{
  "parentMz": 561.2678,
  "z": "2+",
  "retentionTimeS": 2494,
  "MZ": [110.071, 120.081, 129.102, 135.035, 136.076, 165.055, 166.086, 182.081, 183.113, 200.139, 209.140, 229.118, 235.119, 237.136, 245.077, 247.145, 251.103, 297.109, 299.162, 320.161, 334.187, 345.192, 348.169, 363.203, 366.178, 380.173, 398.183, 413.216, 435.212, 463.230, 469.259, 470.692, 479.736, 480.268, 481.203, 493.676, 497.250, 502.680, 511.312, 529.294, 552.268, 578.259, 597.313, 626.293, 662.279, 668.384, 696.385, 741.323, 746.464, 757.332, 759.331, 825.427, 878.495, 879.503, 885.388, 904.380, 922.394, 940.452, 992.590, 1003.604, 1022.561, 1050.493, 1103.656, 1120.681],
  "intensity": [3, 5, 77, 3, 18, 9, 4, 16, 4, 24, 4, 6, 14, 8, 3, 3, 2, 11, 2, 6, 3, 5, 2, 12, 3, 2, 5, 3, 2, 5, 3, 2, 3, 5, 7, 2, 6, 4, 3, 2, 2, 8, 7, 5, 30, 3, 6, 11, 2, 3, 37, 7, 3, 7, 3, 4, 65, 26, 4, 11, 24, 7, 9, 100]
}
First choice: AKYPHVEDY
Match confidence: almost certain, 99%
Alternatives: none
Modifications: none
Mass error: +1.9 ppm
Explained intensity: 55%
Bond coverage: 8 of 8
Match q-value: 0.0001
Protein: Proteasome activator complex subunit 3 (PSME3, P61289)
Taxon: Homo sapiens
Fragment assignments: 110.071 is H immonium, 136.076 is Y immonium, 182.081 is y1, 183.113 is b2-NH3, 200.139 is b2, 209.140 is internal HV-CO, 229.118 is internal VE, 235.119 is internal PH, 237.136 is internal HV, 245.077 is internal ED, 297.109 is y2, 299.162 is b5^2, 334.187 is internal PHV, 345.192 is b3-H2O, 348.169 is internal HVE-H2O, 363.203 is b3, 366.178 is internal HVE, 380.173 is y6^2, 398.183 is internal YPH, 413.216 is b7^2, 463.230 is internal PHVE, 481.203 is internal HVED, 497.250 is internal YPHV, 578.259 is internal PHVED, 597.313 is b5, 662.279 is y5, 668.384 is a6, 696.385 is b6, 741.323 is y6-H2O, 759.331 is y6, 825.427 is b7, 904.380 is y7-H2O, 922.394 is y7, 940.452 is b8, 1050.493 is y8

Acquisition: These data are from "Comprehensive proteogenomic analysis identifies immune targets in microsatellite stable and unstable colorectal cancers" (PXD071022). The sample was obtained from Homo sapiens. Experimental condition: material: primary tumor tissue (colon); clinical group: colorectal adenocarcinoma; extract: HLA class I peptides (W6/32 immunoprecipitation). The workflow contained no protease digestion step. The mass spectrometer used for acquisition was Orbitrap Ascend.